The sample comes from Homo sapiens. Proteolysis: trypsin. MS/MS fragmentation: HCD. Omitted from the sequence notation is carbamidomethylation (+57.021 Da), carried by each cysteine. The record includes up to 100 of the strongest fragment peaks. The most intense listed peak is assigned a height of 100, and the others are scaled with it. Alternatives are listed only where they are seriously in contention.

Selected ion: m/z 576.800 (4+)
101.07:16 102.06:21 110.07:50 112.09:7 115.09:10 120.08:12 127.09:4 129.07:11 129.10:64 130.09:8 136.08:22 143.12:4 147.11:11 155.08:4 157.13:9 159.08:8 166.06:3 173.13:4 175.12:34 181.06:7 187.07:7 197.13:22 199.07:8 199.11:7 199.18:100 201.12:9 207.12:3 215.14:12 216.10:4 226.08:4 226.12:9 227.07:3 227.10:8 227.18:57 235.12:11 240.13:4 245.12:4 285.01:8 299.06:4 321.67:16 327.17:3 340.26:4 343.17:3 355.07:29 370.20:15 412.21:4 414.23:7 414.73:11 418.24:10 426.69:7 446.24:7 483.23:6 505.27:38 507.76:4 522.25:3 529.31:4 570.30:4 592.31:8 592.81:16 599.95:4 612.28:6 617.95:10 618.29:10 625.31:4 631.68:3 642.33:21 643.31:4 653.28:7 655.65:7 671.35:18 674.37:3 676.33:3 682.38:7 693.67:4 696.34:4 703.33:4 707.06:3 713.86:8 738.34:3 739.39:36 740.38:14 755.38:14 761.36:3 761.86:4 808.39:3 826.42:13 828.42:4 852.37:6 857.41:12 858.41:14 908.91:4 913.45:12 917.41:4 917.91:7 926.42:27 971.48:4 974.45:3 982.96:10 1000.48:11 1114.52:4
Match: ILLLSQDRNHNSSSPHSGVSR (confidence 0.99)
Theoretical neutral mass: 2303.1731 Da
Explained intensity: 49%
Source protein: Mitogen-activated protein kinase kinase kinase 3 (MAP3K3, Q99759)
Location: 118-138
Protein's organism: Homo sapiens
Assignments: 175.12 is y(1) +R | 418.24 is y(4) +GVS | 505.27 is y(5) +S | 642.33 is y(6) +H | 321.67 is y(6)++ | 739.39 is y(7) +P | 370.20 is y(7)++ | 826.42 is y(8) +S | 913.45 is y(9) +S | 1000.48 is y(10) +S | 1114.52 is y(11) +N | 761.36 is y(14)++ +RNH | 926.42 is y(17)++ +SQD | 617.95 is y(17)+++ | 982.96 is y(18)++ +L | 655.65 is y(18)+++ | 227.18 is b(2) +IL | 340.26 is b(3) +L | 245.12 is y(2)-NH3 | 625.31 is y(6)-NH3 | 917.41 is y(17)-H2O++ | 917.91 is y(17)-NH3++ | 974.45 is y(18)-NH3++ | 199.18 is a(2) | 173.13 is internal LS-CO | 201.12 is internal LS | 207.12 is internal PH-CO | 216.10 is internal SQ | 235.12 is internal PH | 522.25 is internal RNHN | 101.07 is Imm-Q | 110.07 is Imm-H | 112.09 is Imm-R-NH3 | 761.86 is y(14)++ M+1